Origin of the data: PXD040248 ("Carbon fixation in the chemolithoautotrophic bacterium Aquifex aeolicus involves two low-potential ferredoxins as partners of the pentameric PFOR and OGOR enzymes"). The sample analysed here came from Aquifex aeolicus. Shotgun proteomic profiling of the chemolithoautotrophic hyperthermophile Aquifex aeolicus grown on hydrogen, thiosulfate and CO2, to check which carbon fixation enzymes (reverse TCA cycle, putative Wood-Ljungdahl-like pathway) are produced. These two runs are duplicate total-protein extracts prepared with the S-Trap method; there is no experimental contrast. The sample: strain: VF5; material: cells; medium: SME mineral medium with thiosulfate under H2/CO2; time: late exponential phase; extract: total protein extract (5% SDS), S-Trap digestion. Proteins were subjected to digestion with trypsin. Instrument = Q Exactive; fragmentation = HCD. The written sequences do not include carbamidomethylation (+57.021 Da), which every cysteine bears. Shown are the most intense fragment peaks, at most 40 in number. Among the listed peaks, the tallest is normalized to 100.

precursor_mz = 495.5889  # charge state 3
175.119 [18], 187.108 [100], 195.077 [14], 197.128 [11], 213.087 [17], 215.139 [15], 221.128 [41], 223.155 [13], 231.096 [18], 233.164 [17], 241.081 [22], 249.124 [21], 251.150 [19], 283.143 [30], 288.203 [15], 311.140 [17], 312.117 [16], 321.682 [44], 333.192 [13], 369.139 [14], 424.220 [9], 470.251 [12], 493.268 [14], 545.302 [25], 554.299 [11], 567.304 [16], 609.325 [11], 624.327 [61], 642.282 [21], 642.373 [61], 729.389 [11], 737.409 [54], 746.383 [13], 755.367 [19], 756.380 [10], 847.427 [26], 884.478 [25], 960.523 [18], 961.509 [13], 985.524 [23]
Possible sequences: {"EEAGITFIGPHWK": 0.99}
Modifications: none
Calculated monoisotopic mass: 1483.7460 Da
Mass error: -0.7 ppm
Matched intensity: 31%
Cleavages seen: 7 of 12
Order taken from the database: E1-I5, W12-K13
Ions assigned:
175.119 [18] unassigned, 187.108 [100] unassigned, 195.077 [14] unassigned, 197.128 [11] unassigned, 213.087 [17] unassigned, 215.139 [15] unassigned, 221.128 [41] unassigned, 223.155 [13] unassigned, 231.096 [18] a2, 233.164 [17] unassigned, 241.081 [22] b2-H2O, 249.124 [21] unassigned, 251.150 [19] unassigned, 283.143 [30] unassigned, 288.203 [15] unassigned, 311.140 [17] unassigned, 312.117 [16] b3-H2O, 321.682 [44] unassigned, 333.192 [13] y2, 369.139 [14] b4-H2O, 424.220 [9] unassigned, 470.251 [12] y3, 493.268 [14] y8++, 545.302 [25] unassigned, 554.299 [11] unassigned, 567.304 [16] y4, 609.325 [11] unassigned, 624.327 [61] y5, 642.282 [21] unassigned, 642.373 [61] unassigned, 729.389 [11] unassigned, 737.409 [54] y6, 746.383 [13] unassigned, 755.367 [19] unassigned, 756.380 [10] unassigned, 847.427 [26] unassigned, 884.478 [25] y7, 960.523 [18] unassigned, 961.509 [13] unassigned, 985.524 [23] y8